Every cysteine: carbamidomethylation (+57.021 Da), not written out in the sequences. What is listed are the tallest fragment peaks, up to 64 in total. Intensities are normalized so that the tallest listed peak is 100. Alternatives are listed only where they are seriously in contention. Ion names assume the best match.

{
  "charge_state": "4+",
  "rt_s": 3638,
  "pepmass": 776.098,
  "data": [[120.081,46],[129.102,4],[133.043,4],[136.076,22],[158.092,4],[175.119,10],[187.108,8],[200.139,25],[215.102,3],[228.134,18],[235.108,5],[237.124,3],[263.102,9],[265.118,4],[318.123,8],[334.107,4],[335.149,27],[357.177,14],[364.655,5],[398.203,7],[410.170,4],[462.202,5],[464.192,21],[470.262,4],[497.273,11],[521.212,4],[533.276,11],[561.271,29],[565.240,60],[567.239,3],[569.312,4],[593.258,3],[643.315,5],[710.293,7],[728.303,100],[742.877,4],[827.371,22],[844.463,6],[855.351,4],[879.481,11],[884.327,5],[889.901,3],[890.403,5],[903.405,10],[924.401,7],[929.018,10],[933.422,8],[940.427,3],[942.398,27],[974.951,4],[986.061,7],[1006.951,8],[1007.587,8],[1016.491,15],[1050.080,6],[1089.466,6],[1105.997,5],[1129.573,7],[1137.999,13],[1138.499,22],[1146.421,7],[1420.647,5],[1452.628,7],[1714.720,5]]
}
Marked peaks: 175.119 [y1]; 335.149 [y2]; 464.192 [y3]; 565.240 [y4]; 728.303 [y5]; 364.655 [y5++]; 827.371 [y6]; 942.398 [y7]; 1089.466 [y8]; 462.202 [b4]; 561.271 [b5]; 903.405 [b9]; 1016.491 [b10]; 1129.573 [b11]; 1420.647 [b13]; 889.901 [b16++]; 933.422 [b17++]; 1006.951 [b18++]; 1137.999 [b20++]; 158.092 [y1-NH3]; 318.123 [y2-NH3]; 710.293 [y5-H2O]; 398.203 [b4-CH4SO]; 497.273 [b5-CH4SO]; 533.276 [a5]; 187.108 [DV-CO internal]; 215.102 [DV internal]; 228.134 [GGL internal]; 235.108 [SF internal]; 237.124 [YT-CO internal]; 263.102 [FD internal]; 265.118 [YT internal]; 334.107 [DAM[+15.9949] internal]; 410.170 [FFD internal]; 569.312 [PMGGLL internal]; 120.081 [immonium F]; 133.043 [immonium C(cam)]; 136.076 [immonium Y]; 890.403 [b16++ M+1]; 1138.499 [b20++ M+1]
Peptide call: KDAM[+15.9949]VPMGGLLCMKDDSFFDVYTECR [very high]
Theoretical neutral mass: 3100.3473 Da; Explained intensity: 79%; Bond coverage: 16 of 25; Source protein: Tryptophanase (tnaA, Q8XB34); Measured neutral mass: 3100.363 Da; Order taken from the database: K1-M4, P6-G9, C12-M13, K14-D16

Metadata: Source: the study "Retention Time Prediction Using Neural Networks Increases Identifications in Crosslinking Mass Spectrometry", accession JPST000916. Material from Escherichia coli was analysed. The study develops a neural network (xiRT) to predict chromatographic retention times of crosslinked peptides and uses them to rescore crosslink identifications. Data come from a DSS-crosslinked E. coli lysate separated by SEC, SCX, hSAX and reversed-phase chromatography, and from a crosslinked Fanconi anaemia monoubiquitin ligase complex separated by SCX and reversed phase. Sample details: material: Fanconi anaemia monoubiquitin ligase complex; extract: SCX fractionation; fraction: SCX 17. Proteolytic enzyme: trypsin. The mass spectrometer was Q Exactive.